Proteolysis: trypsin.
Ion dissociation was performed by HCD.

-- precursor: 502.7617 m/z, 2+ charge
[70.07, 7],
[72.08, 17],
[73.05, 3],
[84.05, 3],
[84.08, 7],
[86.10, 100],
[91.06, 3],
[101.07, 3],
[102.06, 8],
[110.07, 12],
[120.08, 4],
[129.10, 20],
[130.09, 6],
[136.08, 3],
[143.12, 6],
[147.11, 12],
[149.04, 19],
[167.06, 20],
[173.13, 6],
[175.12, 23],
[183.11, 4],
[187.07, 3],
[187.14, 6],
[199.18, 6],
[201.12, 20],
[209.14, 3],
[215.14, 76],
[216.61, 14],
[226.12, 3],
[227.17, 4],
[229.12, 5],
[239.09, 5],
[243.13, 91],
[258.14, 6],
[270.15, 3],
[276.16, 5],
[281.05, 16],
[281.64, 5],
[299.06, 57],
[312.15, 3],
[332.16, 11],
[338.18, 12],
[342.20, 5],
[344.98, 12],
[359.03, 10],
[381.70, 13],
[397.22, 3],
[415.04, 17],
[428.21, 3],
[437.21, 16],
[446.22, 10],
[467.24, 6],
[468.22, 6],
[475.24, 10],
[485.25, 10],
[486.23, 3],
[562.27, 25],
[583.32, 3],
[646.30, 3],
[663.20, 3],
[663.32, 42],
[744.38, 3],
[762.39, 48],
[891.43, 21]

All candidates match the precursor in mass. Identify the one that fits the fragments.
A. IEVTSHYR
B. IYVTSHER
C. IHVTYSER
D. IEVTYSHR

The answer is A, IEVTSHYR. Match counts for b and y ions: 13 for A, 3 for B, 3 for C and 11 for D.

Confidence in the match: very strong
Ion assignments: 175.12 [y1+ +R], 338.18 [y2+ +Y], 475.24 [y3+ +H], 562.27 [y4+ +S], 281.64 [y4++], 663.32 [y5+ +T], 332.16 [y5++], 762.39 [y6+ +V], 381.70 [y6++], 891.43 [y7+ +E], 446.22 [y7++], 243.13 [b2+ +IE], 342.20 [b3+ +V], 744.38 [y6-H2O+], 437.21 [y7-H2O++], 215.14 [a2+], 173.13 [int. VT-CO], 183.11 [int. VT-H2O], 201.12 [int. VT], 229.12 [int. EV], 72.08 [immonium V], 84.05 [immonium E-H2O], 86.10 [immonium L/I], 102.06 [immonium E], 110.07 [immonium H], 136.08 [immonium Y]